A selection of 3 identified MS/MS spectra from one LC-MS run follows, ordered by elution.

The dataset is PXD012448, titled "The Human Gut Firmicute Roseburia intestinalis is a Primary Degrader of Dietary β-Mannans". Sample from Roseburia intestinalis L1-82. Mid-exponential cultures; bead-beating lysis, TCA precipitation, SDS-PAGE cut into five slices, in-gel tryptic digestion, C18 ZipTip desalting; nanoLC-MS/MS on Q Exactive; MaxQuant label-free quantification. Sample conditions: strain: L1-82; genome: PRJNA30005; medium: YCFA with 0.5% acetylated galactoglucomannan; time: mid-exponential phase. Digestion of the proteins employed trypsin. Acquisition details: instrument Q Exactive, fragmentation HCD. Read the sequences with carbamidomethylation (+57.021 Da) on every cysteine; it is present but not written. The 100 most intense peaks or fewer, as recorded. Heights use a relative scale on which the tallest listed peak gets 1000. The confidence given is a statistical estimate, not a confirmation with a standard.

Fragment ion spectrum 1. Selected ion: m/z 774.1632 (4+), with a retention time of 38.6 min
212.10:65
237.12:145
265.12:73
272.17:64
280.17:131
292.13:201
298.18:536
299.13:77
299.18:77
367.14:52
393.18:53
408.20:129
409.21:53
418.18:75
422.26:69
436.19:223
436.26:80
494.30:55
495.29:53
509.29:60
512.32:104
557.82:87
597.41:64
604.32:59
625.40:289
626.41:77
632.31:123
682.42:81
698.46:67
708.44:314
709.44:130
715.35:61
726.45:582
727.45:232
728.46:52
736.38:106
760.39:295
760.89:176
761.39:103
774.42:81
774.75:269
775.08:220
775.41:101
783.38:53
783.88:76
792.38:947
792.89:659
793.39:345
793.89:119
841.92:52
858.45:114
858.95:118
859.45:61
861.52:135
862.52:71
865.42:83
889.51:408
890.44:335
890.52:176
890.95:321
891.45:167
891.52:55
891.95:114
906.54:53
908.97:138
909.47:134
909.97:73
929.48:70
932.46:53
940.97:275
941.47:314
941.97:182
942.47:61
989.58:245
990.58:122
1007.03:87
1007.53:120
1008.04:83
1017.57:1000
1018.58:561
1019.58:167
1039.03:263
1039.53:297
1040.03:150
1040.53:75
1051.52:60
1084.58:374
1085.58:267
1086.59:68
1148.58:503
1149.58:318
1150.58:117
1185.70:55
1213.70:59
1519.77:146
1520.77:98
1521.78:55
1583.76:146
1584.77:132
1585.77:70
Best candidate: IREILTYQPVTPVPNSHPSVEGIFM(+15.99)PR - secure, 99%
Mods: oxidation on M25; Molecular formula: C140H221N37O40S; Stretches of unproven order: I1-I4, P14-H17, S19-V20, G22-M25, P26-R27
Annotated peaks:
1017.57 b8
792.38 y14²⁺
792.89 y14²⁺ 13C
726.45 b6
1018.58 b8 13C
298.18 PVT internal
1148.58 y10
889.51 b7
1084.58 y10-CH4SO
793.39 y14²⁺ 13C2
890.44 y16²⁺
890.95 y16²⁺ 13C
1149.58 y10 13C
708.44 b6-H2O
941.47 y17²⁺ 13C
1039.53 y19²⁺ 13C
760.39 y14-CH4SO²⁺
625.40 b5
940.97 y17²⁺
1085.58 y10-CH4SO 13C
1039.03 y19²⁺
989.58 a8
727.45 b6 13C
436.19 PNSH internal
292.13 YQ internal
941.97 y17²⁺ 13C2
760.89 y14-CH4SO²⁺ 13C
890.52 b7 13C
1019.58 b8 13C2
891.45 y16²⁺ 13C2
1040.03 y19²⁺ 13C2
1519.77 y14-CH4SO
1583.76 y14
237.12 TY-CO internal
908.97 y17-CH4SO²⁺
861.52 a7
909.47 y17-CH4SO²⁺ 13C
1584.77 y14 13C
280.17 PVT-H2O internal
709.44 b6-H2O 13C
408.20 IFM(+15.99) internal
632.31 PVPNSH internal
990.58 a8 13C
1007.53 y19-CH4SO²⁺ 13C
793.89 y14²⁺ 13C3
858.95 y16-CH4SO²⁺ 13C
1150.58 y10 13C2
858.45 y16-CH4SO²⁺
891.95 y16²⁺ 13C3
736.38 y6
512.32 b4
761.39 y14-CH4SO²⁺ 13C2
1520.77 y14-CH4SO 13C
557.82 b9²⁺
1007.03 y19-CH4SO²⁺
1008.04 y19-CH4SO²⁺ 13C2
865.42 y7
436.26 b7-H2O²⁺
626.41 b5 13C
299.18 PVT internal 13C
299.13 PNS internal
783.88 y14-NH3²⁺
1040.53 y19²⁺ 13C3
265.12 TY internal
909.97 y17-CH4SO²⁺ 13C2
862.52 a7 13C
1585.77 y14 13C2
1086.59 y10-CH4SO 13C2
698.46 a6
212.10 PN internal
597.41 a5
272.17 y2
859.45 y16-CH4SO²⁺ 13C2
942.47 y17²⁺ 13C3
1051.52 y9
509.29 b8²⁺
1213.70 b10
494.30 PVTPV internal
891.52 b7 13C2
1521.78 y14-CH4SO 13C2
1185.70 a10
393.18 TYQ internal
495.29 b4-NH3
783.38 y14-H2O²⁺
728.46 b6 13C2
841.92 y15²⁺

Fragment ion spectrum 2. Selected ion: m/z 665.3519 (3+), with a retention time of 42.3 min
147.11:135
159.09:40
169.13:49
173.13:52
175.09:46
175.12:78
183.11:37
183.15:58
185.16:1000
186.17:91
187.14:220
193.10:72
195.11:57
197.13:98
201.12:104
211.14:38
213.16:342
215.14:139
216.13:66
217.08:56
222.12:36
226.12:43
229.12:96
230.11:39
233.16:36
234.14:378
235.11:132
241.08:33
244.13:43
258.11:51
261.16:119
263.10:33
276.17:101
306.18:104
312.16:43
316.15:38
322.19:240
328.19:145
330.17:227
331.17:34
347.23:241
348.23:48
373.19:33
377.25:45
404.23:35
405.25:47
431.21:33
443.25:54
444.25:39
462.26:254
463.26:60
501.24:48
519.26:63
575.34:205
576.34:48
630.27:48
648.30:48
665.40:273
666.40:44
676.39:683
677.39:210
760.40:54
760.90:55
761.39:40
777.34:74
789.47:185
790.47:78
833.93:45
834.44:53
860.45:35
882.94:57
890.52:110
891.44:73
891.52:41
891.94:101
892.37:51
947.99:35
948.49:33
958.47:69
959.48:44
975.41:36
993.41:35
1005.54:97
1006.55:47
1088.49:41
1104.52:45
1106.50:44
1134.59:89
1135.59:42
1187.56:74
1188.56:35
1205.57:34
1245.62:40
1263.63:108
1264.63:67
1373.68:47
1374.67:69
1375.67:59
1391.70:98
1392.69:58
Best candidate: VLDFKQEEDTITLDLSK - secure, 99%
Mods: none; Molecular formula: C88H144N20O32; Stretches of unproven order: none
Annotated peaks:
185.16 a2
676.39 y6
234.14 y2
213.16 b2
462.26 y4
347.23 y3
330.17 DTI internal
187.14 TI-CO internal
677.39 y6 13C
575.34 y5
789.47 y7
328.19 b3
215.14 TI internal
147.11 y1
235.11 DF-CO internal
890.52 y8
1263.63 y11
201.12 LS internal
891.94 y15²⁺ 13C
276.17 FK internal
197.13 TI-H2O internal
1391.70 y12
1005.54 y9
229.12 LD internal
186.17 a2 13C
1134.59 y10
790.47 y7 13C
1187.56 b10-H2O
891.44 y15²⁺
1374.67 y12-NH3
1264.63 y11 13C
216.13 y2-H2O
519.26 DFKQ internal
463.26 y4 13C
1375.67 y12-NH3 13C
1392.69 y12 13C
882.94 y15-NH3²⁺
217.08 DT internal
760.90 y13²⁺ 13C
760.40 y13²⁺
443.25 ITLD internal
834.44 y14²⁺ 13C
173.13 LS-CO internal
258.11 QE internal
348.23 y3 13C
576.34 y5 13C
1006.55 y9 13C
1373.68 y12-H2O
1104.52 b9
833.93 y14²⁺
312.16 DTI-H2O internal
1135.59 y10 13C
891.52 y8 13C
761.39 y13²⁺ 13C2
1245.62 y11-H2O
230.11 QE-CO internal
444.25 y4-H2O
316.15 DLS internal
183.11 LS-H2O internal
1188.56 b10-H2O 13C
404.23 FKQ internal
947.99 y16²⁺
860.45 b7
1205.57 b10
331.17 DTI internal 13C
948.49 y16²⁺ 13C
431.21 DTIT internal
263.10 DF internal

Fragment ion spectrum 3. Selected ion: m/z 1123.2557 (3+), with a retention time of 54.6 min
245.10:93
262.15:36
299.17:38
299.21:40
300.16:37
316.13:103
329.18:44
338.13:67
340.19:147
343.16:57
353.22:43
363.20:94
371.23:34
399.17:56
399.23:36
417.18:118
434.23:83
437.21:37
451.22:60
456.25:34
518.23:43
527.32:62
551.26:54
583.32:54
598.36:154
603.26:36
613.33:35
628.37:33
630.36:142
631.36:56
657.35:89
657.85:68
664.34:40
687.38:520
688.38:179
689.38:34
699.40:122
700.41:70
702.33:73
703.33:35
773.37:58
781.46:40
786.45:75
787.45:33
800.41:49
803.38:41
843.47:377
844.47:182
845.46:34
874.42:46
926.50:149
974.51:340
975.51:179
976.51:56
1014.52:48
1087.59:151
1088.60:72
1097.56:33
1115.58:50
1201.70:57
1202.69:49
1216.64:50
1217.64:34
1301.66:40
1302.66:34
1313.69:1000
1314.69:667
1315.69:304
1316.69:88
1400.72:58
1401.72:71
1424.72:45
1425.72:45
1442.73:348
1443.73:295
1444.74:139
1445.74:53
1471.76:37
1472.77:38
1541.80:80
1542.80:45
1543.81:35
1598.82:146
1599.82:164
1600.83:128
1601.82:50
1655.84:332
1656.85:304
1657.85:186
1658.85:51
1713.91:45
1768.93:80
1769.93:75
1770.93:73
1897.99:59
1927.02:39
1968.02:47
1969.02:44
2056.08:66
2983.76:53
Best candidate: AKELGVTPM(+15.99)ATWVAGALGGVEPEIMGVGPVASTR - secure, 99%
Mods: oxidation on M9; Molecular formula: C148H243N39O46S2; Stretches of unproven order: A1-E3, L4-V6, P8-A10, G15-A16, P29-V30, S32-R34
Annotated peaks:
1313.69 y13
1314.69 y13 13C
687.38 y7
843.47 y9
1442.73 y14
974.51 y10
1655.84 y17
1656.85 y17 13C
1315.69 y13 13C2
1443.73 y14 13C
1657.85 y17 13C2
844.47 y9 13C
688.38 y7 13C
975.51 y10 13C
1599.82 b16
598.36 b6
1087.59 y11
340.19 PEI internal
1598.82 y16
630.36 y6
1444.74 y14 13C2
1600.83 b16 13C
699.40 b7
417.18 TPM(+15.99)A internal
316.13 PM(+15.99)A internal
363.20 y3
245.10 PM(+15.99) internal
657.35 y13²⁺
1316.69 y13 13C3
434.23 y4
1541.80 y15
1768.93 y18
1769.93 y18 13C
786.45 y8
1770.93 y18 13C2
702.33 PM(+15.99)ATWV internal
1088.60 y11 13C
1401.72 b13 13C
700.41 b7 13C
657.85 y13²⁺ 13C
1400.72 b13
343.16 GGVE internal
631.36 y6 13C
976.51 y10 13C2
1445.74 y14 13C3
1658.85 y17 13C3
1115.58 b11
1601.82 b16 13C2
1216.64 y12
800.41 b16²⁺
1014.52 b10
1968.02 y21
1424.72 y14-H2O
1425.72 y14-H2O 13C
1542.80 y15 13C
1969.02 y21 13C
329.18 b3
353.22 VGPV internal
1301.66 b12
299.17 VAGA internal
1472.77 b14 13C
1471.76 b14
399.23 ELGV internal
603.26 PM(+15.99)ATW internal
1543.81 y15 13C2
703.33 PM(+15.99)ATWV internal 13C
613.33 y6-NH3
456.25 PVAST internal
1302.66 b12 13C
1217.64 y12 13C
371.23 KEL internal
689.38 y7 13C2
1097.56 b11-H2O
787.45 y8 13C
Looks chimeric with: LGEHNIDVLEGNEQFINAAKIITHPNFNGNTLDNDIM(+15.99)LIK (4+), giving b3 300.16, b4 437.21, b5 551.26, b6 664.34